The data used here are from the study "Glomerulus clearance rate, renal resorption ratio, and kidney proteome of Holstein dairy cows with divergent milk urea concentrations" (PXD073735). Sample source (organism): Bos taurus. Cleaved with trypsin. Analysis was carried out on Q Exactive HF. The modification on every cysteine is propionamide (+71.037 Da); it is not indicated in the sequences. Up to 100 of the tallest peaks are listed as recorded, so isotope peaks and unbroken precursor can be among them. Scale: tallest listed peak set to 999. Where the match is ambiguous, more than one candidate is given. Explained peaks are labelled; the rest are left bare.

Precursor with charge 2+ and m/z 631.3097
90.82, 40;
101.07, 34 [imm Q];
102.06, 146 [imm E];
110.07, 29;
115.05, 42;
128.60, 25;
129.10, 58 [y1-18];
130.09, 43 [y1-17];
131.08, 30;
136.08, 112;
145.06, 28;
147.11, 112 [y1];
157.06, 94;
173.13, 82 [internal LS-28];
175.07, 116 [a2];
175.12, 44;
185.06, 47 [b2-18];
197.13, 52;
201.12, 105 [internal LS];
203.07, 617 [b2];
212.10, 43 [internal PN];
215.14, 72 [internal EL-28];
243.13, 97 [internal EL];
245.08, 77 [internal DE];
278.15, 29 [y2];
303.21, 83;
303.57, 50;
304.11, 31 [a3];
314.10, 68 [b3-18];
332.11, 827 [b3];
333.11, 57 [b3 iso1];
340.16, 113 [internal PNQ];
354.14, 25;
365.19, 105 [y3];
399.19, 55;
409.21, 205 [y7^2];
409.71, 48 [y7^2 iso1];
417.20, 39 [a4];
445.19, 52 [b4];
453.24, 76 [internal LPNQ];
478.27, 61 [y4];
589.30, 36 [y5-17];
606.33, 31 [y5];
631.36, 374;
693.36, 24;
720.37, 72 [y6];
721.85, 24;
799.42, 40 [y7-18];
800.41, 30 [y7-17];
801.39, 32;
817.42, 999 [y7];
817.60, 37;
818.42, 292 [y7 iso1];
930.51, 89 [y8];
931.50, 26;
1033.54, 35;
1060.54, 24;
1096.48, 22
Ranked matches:
1) SDELPNQLSMK (confidence 99%)
Elemental formula: C52H88N14O20S; Error: +2.3 ppm; Bonds covered: 9 of 10; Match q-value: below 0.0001